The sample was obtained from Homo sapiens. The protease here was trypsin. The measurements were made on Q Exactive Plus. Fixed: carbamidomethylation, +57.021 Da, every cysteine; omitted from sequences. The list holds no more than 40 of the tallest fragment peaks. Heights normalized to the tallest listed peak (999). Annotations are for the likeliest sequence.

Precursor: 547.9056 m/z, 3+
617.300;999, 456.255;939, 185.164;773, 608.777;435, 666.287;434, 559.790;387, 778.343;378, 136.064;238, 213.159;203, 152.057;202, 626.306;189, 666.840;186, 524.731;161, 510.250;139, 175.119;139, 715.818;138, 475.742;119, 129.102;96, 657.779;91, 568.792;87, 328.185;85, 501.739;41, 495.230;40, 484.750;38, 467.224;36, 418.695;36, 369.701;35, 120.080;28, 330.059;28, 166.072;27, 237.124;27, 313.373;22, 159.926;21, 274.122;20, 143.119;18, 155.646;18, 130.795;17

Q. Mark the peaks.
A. 175.119 = y1 +R, 456.255 = y4 +PPS, 418.695 = y7++ +RGS(+79.97), 524.731 = y9++ +PD, 213.159 = b2 +LV, 328.185 = b3 +D, 369.701 = y7-H3PO4++, 475.742 = y9-H3PO4++, 608.777 = y11-H3PO4++, 666.287 = y12-H3PO4++, 715.818 = y13-H3PO4++, 185.164 = a2

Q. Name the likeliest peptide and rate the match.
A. LVDVS(+79.97)PDRGS(+79.97)PPSR - confident

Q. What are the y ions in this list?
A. y1, y4, y7 and y9.

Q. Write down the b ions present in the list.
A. b2 and b3.